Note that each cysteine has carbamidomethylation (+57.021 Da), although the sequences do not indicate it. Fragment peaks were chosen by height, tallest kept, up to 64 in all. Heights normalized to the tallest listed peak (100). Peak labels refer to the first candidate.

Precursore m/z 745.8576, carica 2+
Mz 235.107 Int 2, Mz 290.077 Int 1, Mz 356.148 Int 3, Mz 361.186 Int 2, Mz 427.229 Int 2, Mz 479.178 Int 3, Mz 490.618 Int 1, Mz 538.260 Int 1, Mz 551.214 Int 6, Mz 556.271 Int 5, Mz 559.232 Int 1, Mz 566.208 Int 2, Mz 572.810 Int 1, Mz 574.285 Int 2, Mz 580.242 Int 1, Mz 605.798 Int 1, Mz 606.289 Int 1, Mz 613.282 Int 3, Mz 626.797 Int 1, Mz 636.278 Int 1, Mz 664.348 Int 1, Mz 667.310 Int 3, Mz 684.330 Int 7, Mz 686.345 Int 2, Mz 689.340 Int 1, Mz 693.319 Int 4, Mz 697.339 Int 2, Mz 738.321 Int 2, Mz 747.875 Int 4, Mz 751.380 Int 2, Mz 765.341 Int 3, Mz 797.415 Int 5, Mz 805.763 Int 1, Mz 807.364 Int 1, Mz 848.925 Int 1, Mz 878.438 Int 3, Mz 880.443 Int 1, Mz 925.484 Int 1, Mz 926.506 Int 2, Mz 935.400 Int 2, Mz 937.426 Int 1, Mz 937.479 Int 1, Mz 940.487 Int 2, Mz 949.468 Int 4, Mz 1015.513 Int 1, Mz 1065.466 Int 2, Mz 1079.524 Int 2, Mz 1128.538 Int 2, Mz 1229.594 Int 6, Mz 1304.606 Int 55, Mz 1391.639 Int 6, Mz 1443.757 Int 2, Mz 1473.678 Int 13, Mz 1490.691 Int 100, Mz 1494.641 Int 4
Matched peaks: [(356.148, "internal-PEE"), (551.214, "y(4)"), (606.289, "b(10)-H2O++"), (613.282, "b(6)"), (765.341, "y(5)"), (878.438, "y(6)"), (940.487, "b(8)"), (949.468, "y(7)"), (1304.606, "y(10)"), (1391.639, "y(11)")]
Sequence: VSPEEAIK(hib)CEDK
Confidence: high, 90%
Chemical formula: C62H103N15O25S
Calculated monoisotopic mass: 1489.6970 Da
Share of listed intensity explained: 29%
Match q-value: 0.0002
From protein: Eukaryotic translation initiation factor 2 subunit 1 (Eif2s1, Q6ZWX6)
Position in protein: 90-101
Taxon: Mus musculus
Order not fixed by the main ion series: P3-E5, C9-K12

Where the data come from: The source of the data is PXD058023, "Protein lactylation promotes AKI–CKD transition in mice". This one is from Mus musculus. Digestion was done with trypsin. The measurements were made on timsTOF Pro. Charge deconvolution was applied to those fragments whose charge was readable.